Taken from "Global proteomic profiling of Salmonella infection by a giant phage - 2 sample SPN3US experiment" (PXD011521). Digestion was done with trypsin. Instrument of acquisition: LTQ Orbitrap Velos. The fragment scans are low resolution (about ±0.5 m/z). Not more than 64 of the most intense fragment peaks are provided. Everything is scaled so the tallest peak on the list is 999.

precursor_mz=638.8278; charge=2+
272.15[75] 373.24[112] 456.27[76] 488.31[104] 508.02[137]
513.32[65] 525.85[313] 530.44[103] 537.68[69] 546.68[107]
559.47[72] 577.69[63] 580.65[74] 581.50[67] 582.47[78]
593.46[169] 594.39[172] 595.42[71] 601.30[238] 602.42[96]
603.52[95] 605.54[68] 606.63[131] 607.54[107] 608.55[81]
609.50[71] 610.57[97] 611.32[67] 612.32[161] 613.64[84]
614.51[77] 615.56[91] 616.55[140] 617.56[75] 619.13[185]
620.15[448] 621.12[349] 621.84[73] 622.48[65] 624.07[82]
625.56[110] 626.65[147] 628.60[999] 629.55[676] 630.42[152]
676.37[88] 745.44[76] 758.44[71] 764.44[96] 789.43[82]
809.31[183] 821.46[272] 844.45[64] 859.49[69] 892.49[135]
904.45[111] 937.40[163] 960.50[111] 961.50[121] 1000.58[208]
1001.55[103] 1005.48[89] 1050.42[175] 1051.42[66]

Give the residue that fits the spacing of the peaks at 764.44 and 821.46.
Subtraction gives 57.02, which matches the residue mass of glycine (G) (57.02).

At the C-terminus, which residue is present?
Arginine, i.e. R.

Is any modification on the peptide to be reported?
None to report.

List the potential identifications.
ALAEAGYLDTPR
Est. probability: 99%
Other candidates: none in contention

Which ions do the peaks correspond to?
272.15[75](y2) 373.24[112](y3) 456.27[76](b5) 488.31[104](y4) 508.02[137](n/a)
513.32[65](b6) 525.85[313](n/a) 530.44[103](n/a) 537.68[69](n/a) 546.68[107](n/a)
559.47[72](n/a) 577.69[63](n/a) 580.65[74](n/a) 581.50[67](n/a) 582.47[78](n/a)
593.46[169](n/a) 594.39[172](n/a) 595.42[71](n/a) 601.30[238](y5) 602.42[96](y5 13C)
603.52[95](n/a) 605.54[68](n/a) 606.63[131](n/a) 607.54[107](n/a) 608.55[81](n/a)
609.50[71](n/a) 610.57[97](n/a) 611.32[67](n/a) 612.32[161](n/a) 613.64[84](n/a)
614.51[77](n/a) 615.56[91](n/a) 616.55[140](n/a) 617.56[75](n/a) 619.13[185](n/a)
620.15[448](n/a) 621.12[349](n/a) 621.84[73](n/a) 622.48[65](n/a) 624.07[82](n/a)
625.56[110](n/a) 626.65[147](n/a) 628.60[999](n/a) 629.55[676](n/a) 630.42[152](n/a)
676.37[88](b7) 745.44[76](n/a) 758.44[71](n/a) 764.44[96](y6) 789.43[82](b8)
809.31[183](n/a) 821.46[272](y7) 844.45[64](n/a) 859.49[69](n/a) 892.49[135](y8)
904.45[111](b9) 937.40[163](n/a) 960.50[111](n/a) 961.50[121](n/a) 1000.58[208](n/a)
1001.55[103](n/a) 1005.48[89](b10) 1050.42[175](n/a) 1051.42[66](n/a)

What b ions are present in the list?
b5, b6, b7, b8, b9 and b10.

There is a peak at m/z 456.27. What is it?
What appears at m/z 456.27 is b5, namely the first 5 residues (ALAEA), charge 1+.